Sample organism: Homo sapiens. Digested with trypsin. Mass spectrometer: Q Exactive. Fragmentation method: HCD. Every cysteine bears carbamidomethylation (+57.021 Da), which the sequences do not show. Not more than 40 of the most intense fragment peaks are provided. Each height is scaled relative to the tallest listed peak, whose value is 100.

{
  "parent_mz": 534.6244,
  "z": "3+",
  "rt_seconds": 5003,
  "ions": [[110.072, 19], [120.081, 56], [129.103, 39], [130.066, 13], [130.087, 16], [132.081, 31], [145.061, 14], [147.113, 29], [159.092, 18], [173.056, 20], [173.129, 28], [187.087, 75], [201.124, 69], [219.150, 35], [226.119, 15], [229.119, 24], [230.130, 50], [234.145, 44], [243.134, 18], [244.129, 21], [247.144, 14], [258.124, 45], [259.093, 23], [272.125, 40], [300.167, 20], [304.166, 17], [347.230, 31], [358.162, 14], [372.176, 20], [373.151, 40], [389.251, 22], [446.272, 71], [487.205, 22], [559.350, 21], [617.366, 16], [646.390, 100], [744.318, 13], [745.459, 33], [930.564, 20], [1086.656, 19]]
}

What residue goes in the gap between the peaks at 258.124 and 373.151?
They sit 115.027 apart, and that matches aspartate (D) (residue mass 115.027).

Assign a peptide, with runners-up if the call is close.
- AWDIEELVSLGK(gg)K	very strong

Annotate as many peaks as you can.
129.103 y1-H2O | 130.087 y1-NH3 | 147.113 y1 | 159.092 immonium W | 230.130 a2 | 258.124 b2 | 358.162 internal-DIE | 372.176 internal-IEE | 373.151 b3 | 389.251 y2 | 446.272 y3 | 487.205 internal-DIEE | 646.390 y5 | 744.318 b6 | 745.459 y6

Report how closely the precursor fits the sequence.
The calculated m/z equals 534.6226; accordingly, the error equals +3.3 ppm.

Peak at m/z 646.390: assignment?
The ion y5 gives the peak at m/z 646.390; it corresponds to the last 5 residues (SLGKK), charge 1+.

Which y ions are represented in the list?
y1, y2, y3, y5 and y6.

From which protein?
Fanconi anemia group J protein (BRIP1, Q9BX63), residues 334 to 346.